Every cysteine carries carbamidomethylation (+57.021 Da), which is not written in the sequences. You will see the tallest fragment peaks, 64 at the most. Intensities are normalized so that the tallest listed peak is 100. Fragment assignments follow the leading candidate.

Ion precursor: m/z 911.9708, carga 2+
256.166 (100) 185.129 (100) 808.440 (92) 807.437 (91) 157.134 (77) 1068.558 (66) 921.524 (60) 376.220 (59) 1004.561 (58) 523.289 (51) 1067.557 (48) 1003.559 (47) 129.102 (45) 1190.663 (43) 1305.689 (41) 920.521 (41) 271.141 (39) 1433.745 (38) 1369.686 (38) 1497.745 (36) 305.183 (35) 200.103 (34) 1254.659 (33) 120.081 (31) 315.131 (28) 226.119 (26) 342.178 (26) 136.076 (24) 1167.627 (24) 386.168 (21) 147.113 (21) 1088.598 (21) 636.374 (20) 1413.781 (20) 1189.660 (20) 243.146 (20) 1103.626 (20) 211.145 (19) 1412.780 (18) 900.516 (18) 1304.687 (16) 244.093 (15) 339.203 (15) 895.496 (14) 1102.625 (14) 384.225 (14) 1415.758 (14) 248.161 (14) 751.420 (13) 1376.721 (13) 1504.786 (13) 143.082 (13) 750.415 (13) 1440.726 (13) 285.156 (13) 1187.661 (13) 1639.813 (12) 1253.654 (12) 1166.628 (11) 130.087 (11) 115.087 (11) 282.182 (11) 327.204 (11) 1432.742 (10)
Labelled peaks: 147.11: y1 | 248.16: y2 | 305.18: y3 | 376.22: y4 | 523.29: y5 | 636.37: y6 | 750.42: y7 | 807.44: y8 | 920.52: y9 | 1067.56: y10 | 1166.63: y11 | 1253.65: y12 | 185.13: b2 | 256.17: b3 | 327.20: b4 | 384.23: b5 | 129.10: y1-H2O | 130.09: y1-NH3 | 1003.56: y10-CH4SO | 1102.63: y11-CH4SO | 1189.66: y12-CH4SO | 1304.69: y13-CH4SO | 1432.74: y15-CH4SO | 157.13: a2 | 200.10: int(AAG) | 244.09: int(GAD) | 271.14: int(AAGA) | 285.16: int(IGN) | 315.13: int(AGAD) | 120.08: imm(F) | 808.44: y8 M+1 | 1004.56: y10-CH4SO M+1
Shortlist:
* AIAAGADSVM[+15.9949]IGNLFAGTK - 99%
Modifications: oxidation on M10
Error: -1.3 ppm
Cleavages seen: 16 of 18
Stretches of unproven order: A1-I2, A6-D7

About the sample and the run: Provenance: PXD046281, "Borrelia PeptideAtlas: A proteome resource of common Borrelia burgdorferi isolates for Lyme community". Sample source (organism): Borreliella burgdorferi. Sample details: run type: fraction series; strain: B31-5A4; extract: total proteome, high pH reversed-phase fractionation; fraction: fraction 9.